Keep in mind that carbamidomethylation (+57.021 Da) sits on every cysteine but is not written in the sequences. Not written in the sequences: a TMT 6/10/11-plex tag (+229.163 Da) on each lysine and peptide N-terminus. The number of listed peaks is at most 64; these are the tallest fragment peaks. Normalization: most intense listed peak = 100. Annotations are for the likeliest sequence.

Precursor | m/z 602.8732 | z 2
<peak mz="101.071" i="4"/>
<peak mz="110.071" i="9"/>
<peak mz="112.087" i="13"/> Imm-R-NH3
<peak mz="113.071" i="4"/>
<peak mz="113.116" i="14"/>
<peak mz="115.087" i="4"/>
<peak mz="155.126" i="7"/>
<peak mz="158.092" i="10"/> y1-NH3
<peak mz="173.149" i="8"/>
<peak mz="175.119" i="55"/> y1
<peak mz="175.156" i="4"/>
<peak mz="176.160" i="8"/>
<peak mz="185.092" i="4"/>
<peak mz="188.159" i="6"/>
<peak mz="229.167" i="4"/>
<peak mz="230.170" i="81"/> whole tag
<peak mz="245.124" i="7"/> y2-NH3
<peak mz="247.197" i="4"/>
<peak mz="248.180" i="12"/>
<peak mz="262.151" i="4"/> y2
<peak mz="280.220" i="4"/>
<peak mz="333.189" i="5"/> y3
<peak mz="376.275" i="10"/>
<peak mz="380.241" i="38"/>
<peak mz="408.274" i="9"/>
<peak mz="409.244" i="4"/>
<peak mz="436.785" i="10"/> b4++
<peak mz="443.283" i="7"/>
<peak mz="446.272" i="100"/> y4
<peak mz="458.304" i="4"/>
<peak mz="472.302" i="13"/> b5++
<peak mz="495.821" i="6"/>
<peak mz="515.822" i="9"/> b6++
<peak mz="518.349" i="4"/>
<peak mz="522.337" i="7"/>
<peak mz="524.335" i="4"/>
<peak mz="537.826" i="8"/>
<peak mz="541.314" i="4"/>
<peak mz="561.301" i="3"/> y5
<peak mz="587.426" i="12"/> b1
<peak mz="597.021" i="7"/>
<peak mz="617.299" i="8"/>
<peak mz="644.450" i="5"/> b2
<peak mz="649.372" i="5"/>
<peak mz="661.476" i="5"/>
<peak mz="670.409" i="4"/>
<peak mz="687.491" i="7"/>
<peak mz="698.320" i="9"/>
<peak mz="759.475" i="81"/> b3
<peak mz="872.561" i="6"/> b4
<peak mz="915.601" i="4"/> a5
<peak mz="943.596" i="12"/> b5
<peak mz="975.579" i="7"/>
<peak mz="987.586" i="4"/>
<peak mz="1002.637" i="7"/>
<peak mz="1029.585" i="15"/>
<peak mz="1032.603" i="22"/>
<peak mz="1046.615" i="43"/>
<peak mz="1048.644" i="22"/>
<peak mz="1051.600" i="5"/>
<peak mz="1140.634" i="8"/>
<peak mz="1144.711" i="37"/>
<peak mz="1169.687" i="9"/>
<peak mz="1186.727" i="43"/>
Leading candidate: KGDLASR - near certain, 99%
Modified residues: only the fixed ones; Molecular formula: C46[13C]8H95N13[15N]2O15; Error: -1.9 ppm; Matched intensity: 48%; Backbone bonds with an ion: 6 of 6; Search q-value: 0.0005; Measured neutral mass: 1203.732 Da; Stretches of unproven order: none

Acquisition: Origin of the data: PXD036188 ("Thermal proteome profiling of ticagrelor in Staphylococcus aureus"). Sample source (organism): Staphylococcus aureus. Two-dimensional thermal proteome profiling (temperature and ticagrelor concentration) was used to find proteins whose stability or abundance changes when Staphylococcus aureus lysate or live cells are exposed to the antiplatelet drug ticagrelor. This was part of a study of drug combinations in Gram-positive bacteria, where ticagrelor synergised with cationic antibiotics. Cells or lysate treated with ticagrelor doses, heated across a temperature range; soluble protein collected, processed by modified SP3, trypsin-digested, TMT-labelled, analysed by shotgun LC-MS/MS on a Q Exactive Orbitrap. Sample conditions: tmt mix: ticagrelor doses and temperatures (2D thermal proteome profiling). The protease used was trypsin. Mass spectrometer used: Q Exactive.